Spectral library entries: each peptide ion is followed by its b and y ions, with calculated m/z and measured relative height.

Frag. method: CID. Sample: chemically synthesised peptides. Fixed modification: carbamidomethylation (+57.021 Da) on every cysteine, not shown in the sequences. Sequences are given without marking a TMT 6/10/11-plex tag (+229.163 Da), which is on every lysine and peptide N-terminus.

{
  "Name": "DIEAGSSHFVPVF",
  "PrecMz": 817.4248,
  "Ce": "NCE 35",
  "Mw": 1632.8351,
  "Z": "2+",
  "peak_list": [[1272.642, 47.0, "b10"], [1173.574, 7.0, "b9"], [1026.505, 6.0, "b8"], [889.446, 6.0, "b7"], [802.414, 4.0, "b6"], [745.403, 3.0, "y6"], [734.885, 79.0, "b12^2+"], [715.382, 1.0, "b5"], [685.351, 13.0, "b11^2+"], [658.361, 2.0, "b4"], [645.330, 1.0, "y12^2+"], [636.825, 100.0, "b10^2+"], [588.788, 1.0, "y11^2+"], [587.324, 66.0, "b3"], [513.756, 26.0, "b8^2+"], [488.748, 1.0, "y9^2+"], [461.276, 3.0, "y4"], [458.281, 5.0, "b2"], [362.207, 12.0, "y3"], [345.197, 2.0, "b1"]]
}

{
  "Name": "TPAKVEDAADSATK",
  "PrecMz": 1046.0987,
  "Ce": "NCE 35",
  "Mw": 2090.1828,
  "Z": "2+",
  "peak_list": [[1760.979, 15.0, "y13"], [1715.922, 3.0, "b13"], [1663.927, 1.0, "y12"], [1614.874, 4.0, "b12"], [1592.890, 2.0, "y11"], [1543.837, 2.0, "b11"], [1456.805, 58.0, "b10"], [1341.778, 8.0, "b9"], [1270.741, 6.0, "b8"], [1235.632, 14.0, "y10"], [1199.704, 79.0, "b7"], [1136.563, 12.0, "y9"], [1084.677, 13.0, "b6"], [1007.521, 17.0, "y8"], [955.634, 10.0, "b5"], [892.494, 81.0, "y7"], [880.993, 100.0, "y13^2+"], [858.464, 4.0, "b13^2+"], [856.566, 17.0, "b4"], [832.467, 1.0, "y12^2+"], [821.457, 6.0, "y6"], [796.948, 5.0, "y11^2+"], [772.422, 2.0, "b11^2+"], [750.419, 8.0, "y5"], [728.906, 12.0, "b10^2+"], [671.393, 2.0, "b9^2+"], [635.874, 15.0, "b8^2+"], [635.393, 77.0, "y4"], [618.319, 1.0, "y10^2+"], [600.355, 6.0, "b7^2+"], [548.361, 4.0, "y3"], [499.308, 2.0, "b3"], [477.323, 12.0, "y2"], [376.276, 9.0, "y1"], [331.218, 4.0, "b1"]]
}

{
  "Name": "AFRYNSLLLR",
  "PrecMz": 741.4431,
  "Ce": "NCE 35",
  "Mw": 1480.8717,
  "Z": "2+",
  "peak_list": [[1307.767, 100.0, "b9"], [1194.683, 31.0, "b8"], [1181.679, 3.0, "y9"], [1081.599, 11.0, "b7"], [1034.611, 4.0, "y8"], [968.515, 4.0, "b6"], [881.483, 9.0, "b5"], [878.509, 31.0, "y7"], [767.440, 5.0, "b4"], [715.446, 17.0, "y6"], [654.387, 81.0, "b9^2+"], [604.377, 16.0, "b3"], [601.403, 11.0, "y5"], [597.845, 63.0, "b8^2+"], [591.343, 11.0, "y9^2+"], [541.303, 30.0, "b7^2+"], [517.809, 2.0, "y8^2+"], [514.371, 7.0, "y4"], [484.761, 8.0, "b6^2+"], [448.276, 6.0, "b2"], [441.245, 3.0, "b5^2+"], [401.287, 4.0, "y3"], [301.207, 9.0, "b1"], [288.203, 4.0, "y2"]]
}

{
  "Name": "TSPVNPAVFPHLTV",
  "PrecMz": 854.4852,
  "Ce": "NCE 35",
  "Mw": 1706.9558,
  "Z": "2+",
  "peak_list": [[1377.753, 2.0, "y13"], [1376.752, 1.0, "b11"], [1290.720, 2.0, "y12"], [1239.693, 1.0, "b10"], [1142.641, 100.0, "b9"], [1094.599, 2.0, "y10"], [995.572, 73.0, "b8"], [980.556, 8.0, "y9"], [896.504, 15.0, "b7"], [825.467, 2.0, "b6"], [812.466, 3.0, "y7"], [795.946, 59.0, "b13^2+"], [745.422, 45.0, "b12^2+"], [728.414, 23.0, "b5"], [713.398, 22.0, "y6"], [689.380, 78.0, "y13^2+"], [614.371, 5.0, "b4"], [566.330, 25.0, "y5"], [469.277, 9.0, "y4"], [418.250, 3.0, "b2"], [331.218, 1.0, "b1"]]
}

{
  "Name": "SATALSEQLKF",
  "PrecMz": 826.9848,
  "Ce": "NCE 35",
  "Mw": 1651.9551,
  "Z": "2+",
  "peak_list": [[1336.767, 8.0, "y10"], [1265.730, 12.0, "y9"], [1164.683, 15.0, "y8"], [1130.625, 16.0, "b9"], [1093.646, 23.0, "y7"], [1017.541, 20.0, "b8"], [980.561, 38.0, "y6"], [893.529, 12.0, "y5"], [889.483, 15.0, "b7"], [764.487, 18.0, "y4"], [760.440, 12.0, "b6"], [744.445, 100.0, "b10^2+"], [673.408, 27.0, "b5"], [636.428, 13.0, "y3"], [560.324, 24.0, "b4"], [523.344, 19.0, "y2"], [489.287, 12.0, "b3"], [388.239, 8.0, "b2"], [317.202, 7.0, "b1"]]
}